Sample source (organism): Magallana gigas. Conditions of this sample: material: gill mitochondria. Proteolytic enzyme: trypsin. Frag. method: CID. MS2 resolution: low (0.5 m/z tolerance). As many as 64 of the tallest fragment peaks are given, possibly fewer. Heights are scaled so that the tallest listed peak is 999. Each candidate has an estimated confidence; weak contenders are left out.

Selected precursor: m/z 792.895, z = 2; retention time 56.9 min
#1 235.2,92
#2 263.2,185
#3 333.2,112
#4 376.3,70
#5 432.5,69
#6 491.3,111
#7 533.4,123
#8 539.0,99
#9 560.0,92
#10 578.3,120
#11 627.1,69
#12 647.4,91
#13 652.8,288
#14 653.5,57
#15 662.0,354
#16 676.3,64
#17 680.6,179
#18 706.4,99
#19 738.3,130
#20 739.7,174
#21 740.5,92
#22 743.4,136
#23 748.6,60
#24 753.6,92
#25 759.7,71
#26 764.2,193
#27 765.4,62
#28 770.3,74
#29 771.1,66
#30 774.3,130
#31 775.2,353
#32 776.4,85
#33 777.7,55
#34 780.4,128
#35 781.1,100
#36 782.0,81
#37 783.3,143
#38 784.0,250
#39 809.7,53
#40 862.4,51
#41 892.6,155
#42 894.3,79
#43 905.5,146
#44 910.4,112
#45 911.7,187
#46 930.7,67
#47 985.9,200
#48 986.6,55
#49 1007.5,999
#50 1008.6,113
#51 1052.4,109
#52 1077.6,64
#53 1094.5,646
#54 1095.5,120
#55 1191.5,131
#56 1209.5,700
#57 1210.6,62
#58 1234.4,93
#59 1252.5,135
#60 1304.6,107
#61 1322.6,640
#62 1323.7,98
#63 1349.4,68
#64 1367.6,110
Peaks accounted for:
- 333.2: y3 +DAK
- 533.4: y5 +TV
- 910.4: y8 +TEF
- 1007.5: y9 +P
- 1094.5: y10 +S
- 1209.5: y11 +D
- 1322.6: y12 +L
- 662.0: y12(2+)
- 743.4: y13(2+) +Y
- 263.2: b2 +VY
- 376.3: b3 +L
- 491.3: b4 +D
- 578.3: b5 +S
- 905.5: b8 +PTE
- 1052.4: b9 +F
- 1252.5: b11 +TV
- 1367.6: b12 +D
- 1077.6: y10-NH3
- 1191.5: y11-H2O
- 1304.6: y12-H2O
- 652.8: y12-H2O(2+)
- 235.2: a2
- 647.4: a6
- 784.0: p-H2O(2+)
- 1008.6: y9 M+1
- 1095.5: y10 M+1
- 1210.6: y11 M+1
- 1323.7: y12 M+1
Candidate: VYLDSPTEFTVDAK
Probability correct: 0.99
Modifications: none
Calculated mass: 1583.7719 Da
Explained intensity: 62%
Observed mass: 1583.775 Da